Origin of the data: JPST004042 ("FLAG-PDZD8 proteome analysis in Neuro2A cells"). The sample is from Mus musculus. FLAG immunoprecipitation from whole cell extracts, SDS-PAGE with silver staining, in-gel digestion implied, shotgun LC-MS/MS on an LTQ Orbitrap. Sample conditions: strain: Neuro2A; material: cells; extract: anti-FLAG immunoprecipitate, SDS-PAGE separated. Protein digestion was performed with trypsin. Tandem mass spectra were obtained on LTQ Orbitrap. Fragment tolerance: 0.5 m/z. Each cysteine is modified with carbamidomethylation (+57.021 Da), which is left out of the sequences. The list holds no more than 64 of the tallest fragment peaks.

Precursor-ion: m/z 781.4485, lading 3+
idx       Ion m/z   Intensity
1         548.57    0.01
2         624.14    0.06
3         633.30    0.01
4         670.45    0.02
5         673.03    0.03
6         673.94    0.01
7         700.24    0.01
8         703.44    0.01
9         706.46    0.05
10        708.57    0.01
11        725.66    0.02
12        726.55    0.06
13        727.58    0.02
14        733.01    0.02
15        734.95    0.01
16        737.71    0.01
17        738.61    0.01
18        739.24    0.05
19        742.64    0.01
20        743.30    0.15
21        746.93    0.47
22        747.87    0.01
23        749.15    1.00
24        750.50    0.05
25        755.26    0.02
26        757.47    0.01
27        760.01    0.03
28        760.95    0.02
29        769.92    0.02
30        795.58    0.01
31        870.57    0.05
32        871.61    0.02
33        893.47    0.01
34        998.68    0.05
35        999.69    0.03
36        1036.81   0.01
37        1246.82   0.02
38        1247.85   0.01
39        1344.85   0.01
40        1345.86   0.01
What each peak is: 726.55 -> y6, 1344.85 -> y12, 673.03 -> y12++, 870.57 -> b8, 998.68 -> b9, 725.66 -> b14++, 795.58 -> y7-H3PO4, 1246.82 -> y12-H3PO4, 760.01 -> b15-H3PO4++, 749.15 -> p-H3PO4+++, 727.58 -> y6 isotope, 871.61 -> b8 isotope, 999.69 -> b9 isotope, 1345.86 -> y12 isotope
Best match: RTPTTLSIKPLGAIS(ph)PVLNRK
Confidence: 90%
Modifications: phosphorylation on S15 | Precursor error: -0.4 ppm | Explained intensity: 55% | Backbone bonds with an ion: 4 of 20 | Protein: PDZ domain-containing protein 8 (Pdzd8, B9EJ80) | Position in protein: 518-538 | Precursor neutral mass: 2341.324 Da | Residues the ladder does not order: R1-I8, P10-I14, P16-K21